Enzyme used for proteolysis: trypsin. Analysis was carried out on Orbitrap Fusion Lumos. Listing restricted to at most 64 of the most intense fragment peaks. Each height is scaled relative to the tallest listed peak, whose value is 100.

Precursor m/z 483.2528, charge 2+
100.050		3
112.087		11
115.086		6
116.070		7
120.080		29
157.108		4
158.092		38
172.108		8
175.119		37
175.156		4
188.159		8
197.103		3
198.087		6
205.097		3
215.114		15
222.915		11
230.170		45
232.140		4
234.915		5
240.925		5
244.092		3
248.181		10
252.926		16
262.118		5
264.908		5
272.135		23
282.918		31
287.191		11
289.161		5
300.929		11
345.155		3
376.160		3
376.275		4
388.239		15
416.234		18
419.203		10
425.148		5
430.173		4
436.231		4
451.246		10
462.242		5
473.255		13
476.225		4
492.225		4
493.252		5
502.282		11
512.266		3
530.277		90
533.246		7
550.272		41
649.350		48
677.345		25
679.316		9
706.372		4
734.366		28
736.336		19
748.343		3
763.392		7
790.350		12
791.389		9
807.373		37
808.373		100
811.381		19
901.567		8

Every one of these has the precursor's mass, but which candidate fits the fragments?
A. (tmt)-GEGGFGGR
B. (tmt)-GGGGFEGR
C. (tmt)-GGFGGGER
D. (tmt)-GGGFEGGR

Answer: A ((tmt)-GEGGFGGR). Matching the b and y ions to the spectrum gives 14 for A, 6 for B, 4 for C and 8 for D.

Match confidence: high, 99%
Interpreted peaks: 112.087 is imm R-NH3, 120.080 is imm F, 157.108 is y1-H2O, 158.092 is y1-NH3, 175.119 is y1, 205.097 is GF internal, 215.114 is y2-NH3, 230.170 is tag ion, 232.140 is y2, 244.092 is EGG internal, 262.118 is GGF internal, 272.135 is y3-NH3, 287.191 is b1, 289.161 is y3, 388.239 is a2, 416.234 is b2, 419.203 is y4-NH3, 436.231 is y4, 473.255 is b3, 476.225 is y5-NH3, 493.252 is y5, 502.282 is a4, 512.266 is b4-H2O, 530.277 is b4, 533.246 is y6-NH3, 550.272 is y6, 649.350 is a5, 677.345 is b5, 679.316 is y7, 706.372 is a6, 734.366 is b6, 763.392 is a7, 791.389 is b7